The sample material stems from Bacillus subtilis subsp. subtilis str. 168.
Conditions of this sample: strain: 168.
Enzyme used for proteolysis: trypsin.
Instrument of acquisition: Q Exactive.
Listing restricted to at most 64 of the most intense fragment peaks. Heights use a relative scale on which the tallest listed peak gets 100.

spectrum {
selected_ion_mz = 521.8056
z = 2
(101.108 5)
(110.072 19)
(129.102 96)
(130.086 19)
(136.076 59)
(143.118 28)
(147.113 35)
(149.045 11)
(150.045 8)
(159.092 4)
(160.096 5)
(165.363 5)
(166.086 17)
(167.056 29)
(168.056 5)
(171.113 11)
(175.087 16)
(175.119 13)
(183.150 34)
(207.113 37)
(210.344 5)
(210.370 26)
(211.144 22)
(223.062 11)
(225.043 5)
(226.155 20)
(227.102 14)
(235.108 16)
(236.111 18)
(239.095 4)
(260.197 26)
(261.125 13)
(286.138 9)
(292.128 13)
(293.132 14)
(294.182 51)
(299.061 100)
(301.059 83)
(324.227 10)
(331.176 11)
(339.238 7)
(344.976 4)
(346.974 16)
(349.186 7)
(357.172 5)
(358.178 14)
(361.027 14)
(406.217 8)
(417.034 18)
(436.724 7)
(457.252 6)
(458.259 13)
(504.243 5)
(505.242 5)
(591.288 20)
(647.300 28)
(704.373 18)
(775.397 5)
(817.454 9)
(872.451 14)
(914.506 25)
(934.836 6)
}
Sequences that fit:
  KPIIAGNW(ox)K: 40%
  other: 60%
Measured neutral mass: 1041.597 Da
Fragment matches:
ion	m/z
a1	101.108
y1-H2O	129.102
y1-NH3	130.086
y1	147.113
imm(W)	159.092
b2	226.155
y2-H2O	331.176
b3	339.238
y2	349.186
y5	591.288
y6	704.373
y7	817.454
y8	914.506